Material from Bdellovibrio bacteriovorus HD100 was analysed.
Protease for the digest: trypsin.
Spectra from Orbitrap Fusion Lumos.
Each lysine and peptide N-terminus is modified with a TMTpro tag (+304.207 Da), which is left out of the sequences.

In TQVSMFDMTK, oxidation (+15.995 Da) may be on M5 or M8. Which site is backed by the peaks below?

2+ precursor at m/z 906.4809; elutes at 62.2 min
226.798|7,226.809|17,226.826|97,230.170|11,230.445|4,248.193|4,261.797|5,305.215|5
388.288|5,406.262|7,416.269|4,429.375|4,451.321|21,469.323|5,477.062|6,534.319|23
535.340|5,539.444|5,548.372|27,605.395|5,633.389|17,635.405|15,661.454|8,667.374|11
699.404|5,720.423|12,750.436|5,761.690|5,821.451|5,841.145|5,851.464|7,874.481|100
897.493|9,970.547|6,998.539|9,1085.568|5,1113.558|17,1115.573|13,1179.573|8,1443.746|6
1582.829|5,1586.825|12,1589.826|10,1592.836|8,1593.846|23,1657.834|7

Localized to M8: TQVSMFDM[Oxidation]TK. The modification must be on M8, not on M5, to fit b5 at 851.464, b6 at 998.539 and b7 at 1113.558.

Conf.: 99%
What each peak is: 451.321 -> y1, 699.404 -> y3, 1179.573 -> y7, 406.262 -> b1, 534.319 -> b2, 633.389 -> b3, 720.423 -> b4, 851.464 -> b5, 998.539 -> b6, 1113.558 -> b7, 535.340 -> y2-NH3, 635.405 -> y3-CH4SO, 750.436 -> y4-CH4SO, 1115.573 -> y7-CH4SO, 605.395 -> a3, 1085.568 -> a7, 874.481 -> p-CH4SO(2+), 305.215 -> intact tag